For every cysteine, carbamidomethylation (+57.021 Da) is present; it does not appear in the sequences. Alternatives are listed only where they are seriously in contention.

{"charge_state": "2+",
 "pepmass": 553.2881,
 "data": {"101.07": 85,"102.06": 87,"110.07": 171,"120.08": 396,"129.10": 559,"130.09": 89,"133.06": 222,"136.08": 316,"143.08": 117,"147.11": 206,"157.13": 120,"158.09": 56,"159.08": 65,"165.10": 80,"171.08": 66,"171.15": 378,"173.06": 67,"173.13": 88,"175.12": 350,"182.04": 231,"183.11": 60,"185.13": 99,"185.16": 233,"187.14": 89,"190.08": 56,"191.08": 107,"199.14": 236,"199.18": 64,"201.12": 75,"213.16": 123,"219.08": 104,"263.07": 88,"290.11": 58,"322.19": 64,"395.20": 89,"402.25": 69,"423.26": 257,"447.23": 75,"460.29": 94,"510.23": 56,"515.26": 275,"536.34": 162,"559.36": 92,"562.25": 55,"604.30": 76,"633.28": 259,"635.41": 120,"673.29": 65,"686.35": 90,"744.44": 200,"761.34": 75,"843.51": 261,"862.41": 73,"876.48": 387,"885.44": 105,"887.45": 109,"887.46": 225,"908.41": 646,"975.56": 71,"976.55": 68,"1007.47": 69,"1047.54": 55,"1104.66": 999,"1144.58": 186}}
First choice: DM(+15.99)VGQVAITR (fairly high, 90%)
Modified residues: oxidation on M2
Calculated monoisotopic mass: 1104.5597 Da
Error: +1.7 ppm
Intensity explained: 12%
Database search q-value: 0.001
From protein: 2-oxoglutarate dehydrogenase complex component E1 (OGDH, Q02218)
Measured neutral mass: 1104.562 Da
Explained peaks: 175.12 = y_1 | 460.29 = y_4 | 559.36 = y_5 | 744.44 = y_7 | 843.51 = y_8 | 263.07 = b_2 | 158.09 = y_1-17 | 101.07 = Q immonium

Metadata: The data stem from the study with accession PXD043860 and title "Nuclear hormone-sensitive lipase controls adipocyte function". The sample was prepared from Homo sapiens. The digest was prepared with trypsin. Spectra were acquired on Q Exactive. Where isotope peaks gave a fragment's charge, it was converted to its singly charged m/z.